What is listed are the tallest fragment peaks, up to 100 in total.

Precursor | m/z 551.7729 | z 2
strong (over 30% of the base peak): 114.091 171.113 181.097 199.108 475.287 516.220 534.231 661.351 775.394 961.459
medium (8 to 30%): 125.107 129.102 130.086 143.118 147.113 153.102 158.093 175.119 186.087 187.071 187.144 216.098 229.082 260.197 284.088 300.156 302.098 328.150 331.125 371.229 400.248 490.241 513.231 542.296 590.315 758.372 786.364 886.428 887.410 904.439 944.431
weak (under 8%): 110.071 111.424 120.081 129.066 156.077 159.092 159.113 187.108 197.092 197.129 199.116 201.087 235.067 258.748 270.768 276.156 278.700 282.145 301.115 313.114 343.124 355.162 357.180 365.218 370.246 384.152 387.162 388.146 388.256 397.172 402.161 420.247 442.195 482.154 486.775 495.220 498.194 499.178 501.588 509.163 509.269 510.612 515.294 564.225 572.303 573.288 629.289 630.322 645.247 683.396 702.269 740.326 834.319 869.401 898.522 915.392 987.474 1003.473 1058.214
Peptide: (+42.01)-VGENADSQIK
Posterior probability: 0.99
Other candidates: none
Mods: acetylation on the N-terminus
Molecular formula: C45H75N13O19
Precursor error: +0.9 ppm
Intensity explained: 61%
Bonds covered: 9 of 9
Taxon: Homo sapiens
Neutral mass: 1101.531 Da
Order taken from the database: none
Peaks accounted for:
114.091: a1
129.102: y1-H2O
130.086: y1-NH3
147.113: y1
158.093: int. NA-CO
171.113: a2
181.097: b2-H2O
186.087: int. NA
187.071: int. GE
199.108: b2
216.098: int. SQ
260.197: y2
300.156: a3
301.115: int. GEN
313.114: int. DSQ-H2O
328.150: b3
331.125: int. DSQ
370.246: y3-H2O
371.229: y3-NH3
388.146: int. NADS
388.256: y3
402.161: int. ADSQ
442.195: b4
475.287: y4
495.220: b5-H2O
513.231: b5
572.303: y5-H2O
573.288: y5-NH3
590.315: y5
661.351: y6
758.372: y7-NH3
775.394: y7
886.428: y8-H2O
887.410: y8-NH3
904.439: y8
944.431: y9-NH3
961.459: y9

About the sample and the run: The material is from Homo sapiens. Enzyme used for proteolysis: trypsin. Fragmentation technique: HCD.